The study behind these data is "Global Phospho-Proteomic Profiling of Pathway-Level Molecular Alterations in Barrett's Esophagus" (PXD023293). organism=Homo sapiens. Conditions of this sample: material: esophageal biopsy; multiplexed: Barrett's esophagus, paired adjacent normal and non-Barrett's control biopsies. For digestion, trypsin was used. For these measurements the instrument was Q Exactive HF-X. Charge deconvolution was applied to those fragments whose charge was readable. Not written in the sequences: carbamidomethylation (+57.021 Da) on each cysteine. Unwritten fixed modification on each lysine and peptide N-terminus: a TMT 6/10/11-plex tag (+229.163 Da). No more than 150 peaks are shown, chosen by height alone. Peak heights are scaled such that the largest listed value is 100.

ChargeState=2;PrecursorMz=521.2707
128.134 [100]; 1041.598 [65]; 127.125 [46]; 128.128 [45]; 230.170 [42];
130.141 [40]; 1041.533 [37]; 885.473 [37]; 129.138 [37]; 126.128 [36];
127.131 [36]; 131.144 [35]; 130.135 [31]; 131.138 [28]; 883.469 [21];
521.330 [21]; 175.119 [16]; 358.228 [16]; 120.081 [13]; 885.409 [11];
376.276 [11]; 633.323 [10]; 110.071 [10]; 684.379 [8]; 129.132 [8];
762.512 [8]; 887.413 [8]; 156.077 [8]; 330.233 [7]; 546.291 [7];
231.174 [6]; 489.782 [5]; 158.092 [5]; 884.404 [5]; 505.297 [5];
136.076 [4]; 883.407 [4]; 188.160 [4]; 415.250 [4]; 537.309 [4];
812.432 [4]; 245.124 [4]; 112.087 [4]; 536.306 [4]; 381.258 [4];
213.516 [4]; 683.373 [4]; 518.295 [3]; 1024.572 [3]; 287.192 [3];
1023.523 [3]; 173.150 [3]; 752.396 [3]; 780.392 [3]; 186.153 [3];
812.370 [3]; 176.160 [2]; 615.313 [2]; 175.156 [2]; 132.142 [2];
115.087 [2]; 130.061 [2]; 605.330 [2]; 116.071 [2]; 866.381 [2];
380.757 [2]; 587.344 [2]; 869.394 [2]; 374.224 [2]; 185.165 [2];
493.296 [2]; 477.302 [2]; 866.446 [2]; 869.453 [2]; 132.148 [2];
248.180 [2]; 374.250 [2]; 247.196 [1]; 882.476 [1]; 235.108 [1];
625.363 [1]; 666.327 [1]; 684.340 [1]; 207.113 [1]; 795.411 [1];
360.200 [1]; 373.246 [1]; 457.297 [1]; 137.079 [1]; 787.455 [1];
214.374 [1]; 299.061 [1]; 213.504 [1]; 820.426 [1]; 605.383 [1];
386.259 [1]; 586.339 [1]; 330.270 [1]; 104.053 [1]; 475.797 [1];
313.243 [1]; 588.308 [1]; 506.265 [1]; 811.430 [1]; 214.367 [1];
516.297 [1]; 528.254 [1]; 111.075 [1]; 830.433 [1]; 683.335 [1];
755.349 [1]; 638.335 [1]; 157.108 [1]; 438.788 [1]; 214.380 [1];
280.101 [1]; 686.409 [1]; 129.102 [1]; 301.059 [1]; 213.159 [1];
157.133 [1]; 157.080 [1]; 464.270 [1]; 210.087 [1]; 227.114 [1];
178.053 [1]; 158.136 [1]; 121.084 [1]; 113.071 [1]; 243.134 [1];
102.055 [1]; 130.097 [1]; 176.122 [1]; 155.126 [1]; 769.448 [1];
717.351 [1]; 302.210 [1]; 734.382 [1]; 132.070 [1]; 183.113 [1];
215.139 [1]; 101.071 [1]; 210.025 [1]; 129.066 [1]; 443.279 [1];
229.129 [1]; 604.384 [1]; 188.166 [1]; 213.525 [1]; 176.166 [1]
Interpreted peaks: y1 +R at 175.119, y7 at 755.349, b1 +G at 287.192, b2 +A at 358.228, b3 +G at 415.250, b4 +M at 546.291, b5 +S at 633.323, b6 +F at 780.392, y1-H2O at 157.108, y1-NH3 at 158.092, y2-NH3 at 245.124, b5-H2O at 615.313, a2 at 330.233, a4 at 518.295, a5 at 605.330, a6 at 752.396, precursor at 1041.533, M immonium at 104.053, R-NH3 immonium at 112.087, F immonium at 120.081, whole tag at 230.170, tag reporter at 126.128, tag reporter at 127.125, tag reporter at 127.131, tag reporter at 128.128, tag reporter at 128.134, tag reporter at 129.132, tag reporter at 129.138, tag reporter at 130.135, tag reporter at 130.141, tag reporter at 131.138, tag reporter at 131.144, F immonium isotope at 121.084, tag reporter isotope at 132.142, tag reporter isotope at 132.148, y1 isotope at 176.122, whole tag isotope at 231.174
Plausible peptides: {"GAGMSFSR": "99%"}
Modified residues: only the fixed ones | Elemental formula: C41[13C]4H73N12[15N]O13S | Monoisotopic mass: 1040.5276 Da | Mass error: -0.7 ppm | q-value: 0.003 | Organism: Homo sapiens | Measured neutral mass: 1040.527 Da